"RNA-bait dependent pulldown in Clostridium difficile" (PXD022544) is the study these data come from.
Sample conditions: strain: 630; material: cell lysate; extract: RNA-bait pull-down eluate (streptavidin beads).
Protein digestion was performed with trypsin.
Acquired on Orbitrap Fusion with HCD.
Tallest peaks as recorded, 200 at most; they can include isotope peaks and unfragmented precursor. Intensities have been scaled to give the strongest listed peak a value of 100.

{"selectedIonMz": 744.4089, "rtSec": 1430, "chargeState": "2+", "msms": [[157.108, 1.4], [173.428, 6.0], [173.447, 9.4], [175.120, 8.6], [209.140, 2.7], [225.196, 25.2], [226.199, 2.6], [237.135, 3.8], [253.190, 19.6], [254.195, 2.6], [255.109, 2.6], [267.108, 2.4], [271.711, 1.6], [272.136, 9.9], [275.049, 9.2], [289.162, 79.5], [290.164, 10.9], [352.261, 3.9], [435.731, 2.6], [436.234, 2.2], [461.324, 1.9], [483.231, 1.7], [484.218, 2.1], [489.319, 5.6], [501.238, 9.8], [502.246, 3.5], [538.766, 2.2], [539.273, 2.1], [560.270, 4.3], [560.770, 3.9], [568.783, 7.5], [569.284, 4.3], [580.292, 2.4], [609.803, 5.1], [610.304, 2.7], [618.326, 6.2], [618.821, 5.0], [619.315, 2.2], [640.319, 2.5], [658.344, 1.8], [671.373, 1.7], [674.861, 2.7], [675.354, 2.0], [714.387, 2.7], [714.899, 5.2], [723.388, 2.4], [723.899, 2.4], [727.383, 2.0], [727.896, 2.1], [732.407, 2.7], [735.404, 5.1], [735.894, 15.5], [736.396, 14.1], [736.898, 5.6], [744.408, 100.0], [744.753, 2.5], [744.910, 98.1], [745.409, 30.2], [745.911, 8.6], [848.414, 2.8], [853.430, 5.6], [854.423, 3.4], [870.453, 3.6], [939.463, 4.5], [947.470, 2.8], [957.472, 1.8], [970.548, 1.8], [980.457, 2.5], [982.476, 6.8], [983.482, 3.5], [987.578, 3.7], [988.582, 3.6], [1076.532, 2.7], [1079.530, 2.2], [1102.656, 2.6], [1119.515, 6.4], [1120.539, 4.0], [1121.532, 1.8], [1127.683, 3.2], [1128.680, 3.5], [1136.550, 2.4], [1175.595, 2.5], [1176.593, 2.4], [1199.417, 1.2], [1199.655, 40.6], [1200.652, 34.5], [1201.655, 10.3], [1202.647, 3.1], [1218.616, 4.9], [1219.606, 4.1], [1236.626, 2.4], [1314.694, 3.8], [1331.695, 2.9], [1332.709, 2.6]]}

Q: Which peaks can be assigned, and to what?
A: 175.120 = y1 +R, 289.162 = y2 +N, 501.238 = y4 +PD, 870.453 = y7 +NVR, 435.731 = y7^2, 1136.550 = y9 +HE, 568.783 = y9^2, 618.326 = y10^2 +V, 674.861 = y11^2 +I, 253.190 = b2 +[Delta:H(2)C(2)]-LI, 352.261 = b3 +V, 489.319 = b4 +H, 732.407 = b6 +EN, 987.578 = b8 +VR, 1199.655 = b10 +PD, 157.108 = y1-H2O, 272.136 = y2-NH3, 483.231 = y4-H2O, 484.218 = y4-NH3, 640.319 = y5-NH3, 853.430 = y7-NH3, 982.476 = y8-NH3, 1119.515 = y9-NH3, 560.270 = y9-NH3^2, 1218.616 = y10-NH3, 609.803 = y10-NH3^2, 1331.695 = y11-NH3, 714.387 = b6-H2O, 970.548 = b8-NH3, 225.196 = a2, 461.324 = a4, 735.404 = p-H2O^2, 735.894 = p-NH3^2, 744.408 = p^2, 209.140 = VH-CO internal, 237.135 = VH internal, 267.108 = HE internal, 226.199 = a2 isotope, 254.195 = b2 isotope, 290.164 = y2 isotope, 436.234 = y7^2 isotope, 502.246 = y4 isotope, 560.770 = y9-NH3^2 isotope, 569.284 = y9^2 isotope, 610.304 = y10-NH3^2 isotope, 736.396 = p-NH3^2 isotope, 736.898 = p-NH3^2 2nd isotope, 744.910 = p^2 isotope, 745.409 = p^2 2nd isotope, 745.911 = p^2 3rd isotope, 983.482 = y8-NH3 isotope, 988.582 = b8 isotope, 1200.652 = b10 isotope, 1201.655 = b10 2nd isotope, 1332.709 = y11-NH3 isotope

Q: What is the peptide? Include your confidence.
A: [Delta:H(2)C(2)]-LIVHENVRPDNR
Probability: 0.90

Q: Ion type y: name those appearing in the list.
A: y1, y2, y4, y7, y9, y10 and y11.

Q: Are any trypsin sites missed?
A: No.

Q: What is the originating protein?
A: Polyribonucleotide nucleotidyltransferase (pnp, Q18BI4), residues 310 to 321.